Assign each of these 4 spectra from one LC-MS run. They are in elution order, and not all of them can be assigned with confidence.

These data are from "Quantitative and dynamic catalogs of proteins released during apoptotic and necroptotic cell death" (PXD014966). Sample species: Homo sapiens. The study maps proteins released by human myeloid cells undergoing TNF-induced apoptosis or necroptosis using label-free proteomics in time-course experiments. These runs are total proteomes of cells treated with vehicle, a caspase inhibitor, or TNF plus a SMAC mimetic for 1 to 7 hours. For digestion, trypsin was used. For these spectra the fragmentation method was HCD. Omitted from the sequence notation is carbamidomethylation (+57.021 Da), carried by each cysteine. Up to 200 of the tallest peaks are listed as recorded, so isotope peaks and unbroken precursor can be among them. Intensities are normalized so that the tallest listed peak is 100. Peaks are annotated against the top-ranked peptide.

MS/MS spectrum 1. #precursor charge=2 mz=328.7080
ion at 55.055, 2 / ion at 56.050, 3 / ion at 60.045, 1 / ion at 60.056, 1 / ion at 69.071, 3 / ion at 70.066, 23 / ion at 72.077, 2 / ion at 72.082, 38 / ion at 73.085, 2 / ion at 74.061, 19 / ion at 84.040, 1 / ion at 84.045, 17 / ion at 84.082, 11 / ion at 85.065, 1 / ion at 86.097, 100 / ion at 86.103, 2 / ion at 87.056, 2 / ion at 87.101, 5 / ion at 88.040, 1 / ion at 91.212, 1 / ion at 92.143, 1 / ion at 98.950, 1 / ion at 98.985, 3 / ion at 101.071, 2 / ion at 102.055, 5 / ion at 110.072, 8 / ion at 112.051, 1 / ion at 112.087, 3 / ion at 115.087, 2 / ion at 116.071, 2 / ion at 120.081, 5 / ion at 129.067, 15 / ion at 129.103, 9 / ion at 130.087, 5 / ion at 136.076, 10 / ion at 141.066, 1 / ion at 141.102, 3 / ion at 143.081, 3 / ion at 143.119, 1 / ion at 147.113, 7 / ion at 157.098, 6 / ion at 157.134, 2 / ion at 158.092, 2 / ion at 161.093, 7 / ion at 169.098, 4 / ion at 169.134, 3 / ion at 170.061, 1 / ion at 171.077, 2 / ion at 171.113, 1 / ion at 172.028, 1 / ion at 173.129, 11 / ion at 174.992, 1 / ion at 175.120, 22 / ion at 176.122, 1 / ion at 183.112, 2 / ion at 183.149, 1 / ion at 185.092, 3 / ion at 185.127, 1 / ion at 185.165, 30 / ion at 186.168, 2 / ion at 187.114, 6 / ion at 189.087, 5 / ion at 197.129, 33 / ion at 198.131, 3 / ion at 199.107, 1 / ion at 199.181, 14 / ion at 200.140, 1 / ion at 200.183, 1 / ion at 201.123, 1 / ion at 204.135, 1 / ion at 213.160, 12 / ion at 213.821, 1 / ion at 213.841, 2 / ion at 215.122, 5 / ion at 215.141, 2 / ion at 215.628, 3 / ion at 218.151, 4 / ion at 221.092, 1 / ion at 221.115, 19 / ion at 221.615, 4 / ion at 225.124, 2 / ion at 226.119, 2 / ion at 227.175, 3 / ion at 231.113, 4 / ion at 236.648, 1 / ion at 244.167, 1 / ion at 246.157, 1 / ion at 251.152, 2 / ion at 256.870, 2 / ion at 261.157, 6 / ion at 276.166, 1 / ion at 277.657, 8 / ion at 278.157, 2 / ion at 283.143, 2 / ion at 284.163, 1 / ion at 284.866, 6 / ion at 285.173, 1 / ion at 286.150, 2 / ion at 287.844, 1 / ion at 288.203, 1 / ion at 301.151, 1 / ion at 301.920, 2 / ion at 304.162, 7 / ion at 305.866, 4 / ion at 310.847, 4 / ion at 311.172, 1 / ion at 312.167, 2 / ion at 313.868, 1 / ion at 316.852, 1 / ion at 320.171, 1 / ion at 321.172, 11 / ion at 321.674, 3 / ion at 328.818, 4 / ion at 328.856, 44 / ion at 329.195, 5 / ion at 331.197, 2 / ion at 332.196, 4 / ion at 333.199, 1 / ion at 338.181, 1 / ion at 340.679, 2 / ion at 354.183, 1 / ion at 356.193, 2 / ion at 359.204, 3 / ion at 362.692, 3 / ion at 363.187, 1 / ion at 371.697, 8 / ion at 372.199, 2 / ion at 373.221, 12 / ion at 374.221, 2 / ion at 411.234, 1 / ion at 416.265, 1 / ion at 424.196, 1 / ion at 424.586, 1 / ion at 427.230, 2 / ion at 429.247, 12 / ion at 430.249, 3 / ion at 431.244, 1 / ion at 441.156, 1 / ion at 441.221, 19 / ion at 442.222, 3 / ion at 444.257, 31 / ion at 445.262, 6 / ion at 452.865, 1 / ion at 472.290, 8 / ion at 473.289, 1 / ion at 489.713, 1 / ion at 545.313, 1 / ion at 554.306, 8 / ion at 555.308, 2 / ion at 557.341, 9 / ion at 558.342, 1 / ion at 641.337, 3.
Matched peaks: no ion series assigned
Peptide call: unknown

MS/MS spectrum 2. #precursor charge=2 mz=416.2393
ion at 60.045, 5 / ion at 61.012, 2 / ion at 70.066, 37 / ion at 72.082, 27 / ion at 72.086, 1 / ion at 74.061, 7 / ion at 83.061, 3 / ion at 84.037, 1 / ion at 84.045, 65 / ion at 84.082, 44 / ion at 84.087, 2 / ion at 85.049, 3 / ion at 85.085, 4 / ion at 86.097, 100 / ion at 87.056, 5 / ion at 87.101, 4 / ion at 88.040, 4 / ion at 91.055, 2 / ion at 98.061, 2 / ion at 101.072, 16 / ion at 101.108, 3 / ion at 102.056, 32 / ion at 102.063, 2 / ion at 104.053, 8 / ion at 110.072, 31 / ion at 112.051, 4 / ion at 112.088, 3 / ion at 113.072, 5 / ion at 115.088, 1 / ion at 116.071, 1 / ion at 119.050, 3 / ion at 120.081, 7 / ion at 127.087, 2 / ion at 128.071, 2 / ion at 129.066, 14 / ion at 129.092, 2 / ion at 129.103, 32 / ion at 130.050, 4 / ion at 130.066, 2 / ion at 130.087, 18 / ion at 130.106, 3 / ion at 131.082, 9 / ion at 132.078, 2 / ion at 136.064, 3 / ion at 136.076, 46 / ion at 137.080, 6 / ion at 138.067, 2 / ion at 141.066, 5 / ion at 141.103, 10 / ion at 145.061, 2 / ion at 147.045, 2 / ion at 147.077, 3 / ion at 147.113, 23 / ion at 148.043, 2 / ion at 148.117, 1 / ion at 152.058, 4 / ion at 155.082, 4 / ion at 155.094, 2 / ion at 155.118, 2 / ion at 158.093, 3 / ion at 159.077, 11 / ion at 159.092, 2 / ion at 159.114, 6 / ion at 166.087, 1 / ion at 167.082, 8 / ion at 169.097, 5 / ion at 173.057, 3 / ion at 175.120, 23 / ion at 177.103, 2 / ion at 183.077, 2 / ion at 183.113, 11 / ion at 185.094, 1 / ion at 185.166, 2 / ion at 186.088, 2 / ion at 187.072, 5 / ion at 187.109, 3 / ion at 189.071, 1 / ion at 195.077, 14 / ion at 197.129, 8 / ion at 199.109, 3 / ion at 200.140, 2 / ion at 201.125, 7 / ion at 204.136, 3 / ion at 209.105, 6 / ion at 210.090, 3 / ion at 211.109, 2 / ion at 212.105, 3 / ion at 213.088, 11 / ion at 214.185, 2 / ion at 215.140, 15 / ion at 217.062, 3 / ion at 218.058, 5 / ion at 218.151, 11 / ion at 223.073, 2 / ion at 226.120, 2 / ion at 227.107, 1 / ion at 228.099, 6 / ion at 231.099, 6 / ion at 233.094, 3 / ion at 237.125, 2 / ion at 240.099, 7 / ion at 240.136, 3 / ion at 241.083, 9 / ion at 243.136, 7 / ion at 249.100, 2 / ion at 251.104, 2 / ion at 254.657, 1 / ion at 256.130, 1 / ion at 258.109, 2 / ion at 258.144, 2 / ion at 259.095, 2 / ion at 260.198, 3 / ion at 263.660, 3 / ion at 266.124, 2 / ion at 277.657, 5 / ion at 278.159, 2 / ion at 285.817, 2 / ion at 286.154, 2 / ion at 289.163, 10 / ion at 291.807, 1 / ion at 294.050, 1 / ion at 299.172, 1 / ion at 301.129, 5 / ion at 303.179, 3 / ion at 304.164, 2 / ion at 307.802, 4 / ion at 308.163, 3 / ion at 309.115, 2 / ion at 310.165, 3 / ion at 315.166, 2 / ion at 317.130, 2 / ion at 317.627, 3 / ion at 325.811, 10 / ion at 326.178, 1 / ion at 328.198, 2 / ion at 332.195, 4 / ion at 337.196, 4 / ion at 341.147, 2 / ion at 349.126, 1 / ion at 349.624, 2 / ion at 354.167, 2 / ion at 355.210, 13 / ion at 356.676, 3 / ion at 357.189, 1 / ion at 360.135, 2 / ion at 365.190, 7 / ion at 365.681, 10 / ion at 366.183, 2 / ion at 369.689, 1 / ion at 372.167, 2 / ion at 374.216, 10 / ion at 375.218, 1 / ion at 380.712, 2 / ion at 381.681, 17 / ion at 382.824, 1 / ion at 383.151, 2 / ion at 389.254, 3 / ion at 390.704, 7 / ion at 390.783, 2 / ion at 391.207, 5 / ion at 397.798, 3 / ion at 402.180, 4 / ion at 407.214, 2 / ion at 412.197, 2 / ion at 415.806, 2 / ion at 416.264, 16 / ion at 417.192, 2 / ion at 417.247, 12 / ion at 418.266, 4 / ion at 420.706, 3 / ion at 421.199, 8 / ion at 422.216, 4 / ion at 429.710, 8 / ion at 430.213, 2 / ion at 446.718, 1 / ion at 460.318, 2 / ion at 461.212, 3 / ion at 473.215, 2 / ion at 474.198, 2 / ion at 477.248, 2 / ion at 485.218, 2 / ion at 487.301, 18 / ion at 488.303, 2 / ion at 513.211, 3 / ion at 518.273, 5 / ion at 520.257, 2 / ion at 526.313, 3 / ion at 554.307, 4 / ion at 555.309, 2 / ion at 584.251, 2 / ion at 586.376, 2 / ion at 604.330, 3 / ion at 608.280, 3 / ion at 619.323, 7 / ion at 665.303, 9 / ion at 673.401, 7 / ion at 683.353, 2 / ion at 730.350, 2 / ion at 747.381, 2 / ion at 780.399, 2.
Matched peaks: 175.120 is y1 | 303.179 is y2 | 374.216 is y3 | 487.301 is y4 | 586.376 is y5 | 673.401 is y6 | 159.077 is b2 | 158.093 is y1-NH3 | 286.154 is y2-NH3 | 357.189 is y3-NH3 | 328.198 is y6-H2O++ | 141.066 is b2-H2O | 228.099 is b3-H2O | 131.082 is a2 | 60.045 is imm(S) | 72.082 is imm(V) | 84.045 is imm(Q-NH3) | 86.097 is imm(L/I) | 101.072 is imm(Q) | 112.088 is imm(R-NH3) | 85.049 is imm(Q-NH3) isotope | 87.101 is imm(L/I) isotope | 375.218 is y3 isotope | 488.303 is y4 isotope
Peptide call: ASSVLAQR
ID confidence: 65%
Not ruled out: something else (confidence 35%)
Probably mixed in: APGFGDNR [z=2] - 169.097 is b2 | 226.120 is b3 | 289.163 is y2 | 430.213 is b5 | 461.212 is y4 | 608.280 is y5 | 665.303 is y6

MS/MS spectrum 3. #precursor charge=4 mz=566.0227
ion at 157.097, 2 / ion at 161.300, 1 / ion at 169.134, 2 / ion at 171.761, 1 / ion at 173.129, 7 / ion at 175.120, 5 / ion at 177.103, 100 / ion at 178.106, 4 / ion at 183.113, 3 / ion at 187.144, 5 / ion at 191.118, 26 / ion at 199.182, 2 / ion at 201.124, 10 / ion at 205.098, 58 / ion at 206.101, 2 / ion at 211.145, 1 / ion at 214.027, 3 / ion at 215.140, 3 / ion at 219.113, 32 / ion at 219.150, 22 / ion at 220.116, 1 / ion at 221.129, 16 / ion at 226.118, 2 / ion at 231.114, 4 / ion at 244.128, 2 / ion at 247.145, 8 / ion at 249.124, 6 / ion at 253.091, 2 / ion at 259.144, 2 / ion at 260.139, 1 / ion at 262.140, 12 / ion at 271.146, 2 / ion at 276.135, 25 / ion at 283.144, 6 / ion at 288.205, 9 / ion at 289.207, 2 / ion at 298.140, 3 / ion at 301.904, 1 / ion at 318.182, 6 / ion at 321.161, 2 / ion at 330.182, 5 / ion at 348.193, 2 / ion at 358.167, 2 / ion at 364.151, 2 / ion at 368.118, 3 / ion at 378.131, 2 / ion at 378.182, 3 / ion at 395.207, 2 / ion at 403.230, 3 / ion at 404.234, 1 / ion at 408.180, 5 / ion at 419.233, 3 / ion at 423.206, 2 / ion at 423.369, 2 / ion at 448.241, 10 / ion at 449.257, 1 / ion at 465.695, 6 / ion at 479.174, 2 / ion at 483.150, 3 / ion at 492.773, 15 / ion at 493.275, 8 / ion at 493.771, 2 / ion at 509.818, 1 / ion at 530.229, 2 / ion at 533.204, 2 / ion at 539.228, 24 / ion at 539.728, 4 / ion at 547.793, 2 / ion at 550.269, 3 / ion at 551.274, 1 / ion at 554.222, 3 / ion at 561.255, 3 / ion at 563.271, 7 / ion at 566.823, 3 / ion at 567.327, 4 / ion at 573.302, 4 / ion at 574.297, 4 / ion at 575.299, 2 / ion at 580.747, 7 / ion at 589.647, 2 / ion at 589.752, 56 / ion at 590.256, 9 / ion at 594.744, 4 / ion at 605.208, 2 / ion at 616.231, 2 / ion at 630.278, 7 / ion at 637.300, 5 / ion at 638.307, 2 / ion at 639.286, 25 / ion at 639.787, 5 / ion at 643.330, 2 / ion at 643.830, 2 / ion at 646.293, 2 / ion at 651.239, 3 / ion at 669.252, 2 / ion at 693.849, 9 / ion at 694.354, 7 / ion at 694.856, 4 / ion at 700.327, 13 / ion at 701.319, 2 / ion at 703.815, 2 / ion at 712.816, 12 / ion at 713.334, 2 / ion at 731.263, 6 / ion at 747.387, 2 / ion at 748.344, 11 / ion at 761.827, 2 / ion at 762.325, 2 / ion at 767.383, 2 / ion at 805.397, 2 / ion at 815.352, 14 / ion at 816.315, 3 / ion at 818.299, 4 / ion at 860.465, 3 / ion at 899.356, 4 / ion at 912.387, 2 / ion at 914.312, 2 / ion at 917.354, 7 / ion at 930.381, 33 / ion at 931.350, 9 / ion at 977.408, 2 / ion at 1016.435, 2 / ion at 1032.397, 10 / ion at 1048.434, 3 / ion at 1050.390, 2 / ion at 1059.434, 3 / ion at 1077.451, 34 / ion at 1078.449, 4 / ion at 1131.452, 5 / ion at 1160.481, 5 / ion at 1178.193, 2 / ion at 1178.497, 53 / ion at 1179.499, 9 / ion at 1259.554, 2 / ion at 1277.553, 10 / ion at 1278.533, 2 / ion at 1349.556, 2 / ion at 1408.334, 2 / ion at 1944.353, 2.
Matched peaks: no ion series assigned
Peptide call: no peptide assigned

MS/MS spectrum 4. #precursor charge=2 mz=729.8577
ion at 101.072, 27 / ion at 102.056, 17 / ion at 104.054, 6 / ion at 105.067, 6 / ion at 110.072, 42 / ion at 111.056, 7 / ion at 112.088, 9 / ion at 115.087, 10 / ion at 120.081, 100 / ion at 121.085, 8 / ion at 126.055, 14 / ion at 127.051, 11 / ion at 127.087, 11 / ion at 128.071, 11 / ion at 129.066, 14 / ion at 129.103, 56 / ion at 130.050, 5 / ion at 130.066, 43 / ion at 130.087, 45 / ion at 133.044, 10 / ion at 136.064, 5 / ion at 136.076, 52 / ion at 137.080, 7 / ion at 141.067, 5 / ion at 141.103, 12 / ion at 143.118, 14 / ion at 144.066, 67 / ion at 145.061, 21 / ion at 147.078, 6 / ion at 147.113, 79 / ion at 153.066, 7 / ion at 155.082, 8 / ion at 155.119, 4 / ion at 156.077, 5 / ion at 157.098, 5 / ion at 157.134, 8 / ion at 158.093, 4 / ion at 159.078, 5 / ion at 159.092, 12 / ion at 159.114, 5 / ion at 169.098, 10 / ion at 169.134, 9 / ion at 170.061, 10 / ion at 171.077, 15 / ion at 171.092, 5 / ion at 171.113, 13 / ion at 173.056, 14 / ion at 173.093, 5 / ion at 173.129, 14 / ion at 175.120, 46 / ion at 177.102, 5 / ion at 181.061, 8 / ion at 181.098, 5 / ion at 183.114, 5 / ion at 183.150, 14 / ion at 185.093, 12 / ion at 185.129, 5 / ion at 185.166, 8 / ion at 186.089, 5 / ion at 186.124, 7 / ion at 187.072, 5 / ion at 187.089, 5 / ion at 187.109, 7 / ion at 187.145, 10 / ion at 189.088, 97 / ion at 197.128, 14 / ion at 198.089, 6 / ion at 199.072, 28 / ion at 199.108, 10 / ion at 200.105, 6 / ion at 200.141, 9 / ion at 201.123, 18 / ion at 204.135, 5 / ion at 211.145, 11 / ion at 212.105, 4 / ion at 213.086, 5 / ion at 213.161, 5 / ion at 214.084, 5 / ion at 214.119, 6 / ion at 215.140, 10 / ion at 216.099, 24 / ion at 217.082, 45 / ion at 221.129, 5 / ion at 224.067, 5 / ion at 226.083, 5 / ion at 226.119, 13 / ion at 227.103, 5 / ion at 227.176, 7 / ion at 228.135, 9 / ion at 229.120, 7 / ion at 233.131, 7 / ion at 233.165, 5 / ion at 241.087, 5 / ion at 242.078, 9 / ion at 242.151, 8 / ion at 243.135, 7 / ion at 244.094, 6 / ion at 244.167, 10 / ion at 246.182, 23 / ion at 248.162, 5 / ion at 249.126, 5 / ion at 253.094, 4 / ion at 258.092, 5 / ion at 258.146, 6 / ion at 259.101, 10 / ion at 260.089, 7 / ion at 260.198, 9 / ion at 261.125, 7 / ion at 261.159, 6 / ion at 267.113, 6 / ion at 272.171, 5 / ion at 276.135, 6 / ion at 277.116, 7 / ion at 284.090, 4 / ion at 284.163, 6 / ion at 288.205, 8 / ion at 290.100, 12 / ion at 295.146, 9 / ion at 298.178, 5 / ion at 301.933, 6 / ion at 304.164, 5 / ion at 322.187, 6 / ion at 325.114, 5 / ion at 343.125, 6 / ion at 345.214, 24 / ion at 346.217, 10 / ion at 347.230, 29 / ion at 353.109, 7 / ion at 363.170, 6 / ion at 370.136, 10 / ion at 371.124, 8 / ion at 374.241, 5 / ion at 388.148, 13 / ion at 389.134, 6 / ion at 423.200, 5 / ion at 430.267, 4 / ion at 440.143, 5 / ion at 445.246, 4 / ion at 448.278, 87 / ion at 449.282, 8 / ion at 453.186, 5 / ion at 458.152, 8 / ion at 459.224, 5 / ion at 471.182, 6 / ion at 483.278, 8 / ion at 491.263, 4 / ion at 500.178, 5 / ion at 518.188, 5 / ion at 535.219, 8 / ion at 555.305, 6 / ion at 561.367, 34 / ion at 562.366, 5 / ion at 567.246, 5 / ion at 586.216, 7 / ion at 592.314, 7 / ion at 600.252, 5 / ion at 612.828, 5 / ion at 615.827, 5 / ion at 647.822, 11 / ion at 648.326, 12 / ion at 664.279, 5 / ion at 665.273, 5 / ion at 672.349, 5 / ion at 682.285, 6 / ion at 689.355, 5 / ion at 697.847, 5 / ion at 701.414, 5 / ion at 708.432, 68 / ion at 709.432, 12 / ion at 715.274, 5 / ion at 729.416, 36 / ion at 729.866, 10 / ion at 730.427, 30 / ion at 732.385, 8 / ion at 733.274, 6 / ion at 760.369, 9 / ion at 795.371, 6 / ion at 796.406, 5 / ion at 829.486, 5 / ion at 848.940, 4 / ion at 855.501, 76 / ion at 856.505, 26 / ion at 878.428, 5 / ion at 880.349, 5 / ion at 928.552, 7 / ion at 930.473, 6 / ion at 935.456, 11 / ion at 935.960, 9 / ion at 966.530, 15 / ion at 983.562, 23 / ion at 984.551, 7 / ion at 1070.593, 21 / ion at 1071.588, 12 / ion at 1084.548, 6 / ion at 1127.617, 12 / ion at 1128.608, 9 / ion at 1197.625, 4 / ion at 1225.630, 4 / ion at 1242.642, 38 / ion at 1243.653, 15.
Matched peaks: no ion series assigned
Peptide call: not identified